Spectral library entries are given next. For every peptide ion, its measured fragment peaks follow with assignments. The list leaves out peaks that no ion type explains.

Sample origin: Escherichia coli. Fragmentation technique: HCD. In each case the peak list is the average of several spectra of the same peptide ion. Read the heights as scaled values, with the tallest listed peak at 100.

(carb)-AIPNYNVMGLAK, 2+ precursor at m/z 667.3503
115.051 24 b1
129.103 47 y1-H2O
130.087 17 y1-NH3
136.076 36 immonium Y
147.113 35 y1
183.150 15 internal IP-CO
184.109 19 internal PN-CO
200.140 24 a2
211.145 13 internal IP
212.104 100 internal PN
218.151 32 y2
228.135 27 b2
375.169 22 internal PNY
388.258 38 y4
489.211 21 internal PNYN
519.299 52 y5
545.276 22 y10-NH3 2+
553.789 99 y10 2+
588.281 25 internal PNYNV
618.368 26 y6
732.413 37 y7
895.476 66 y8
1009.517 63 y9
1106.572 94 y10
Estimated confidence: almost certain, 99%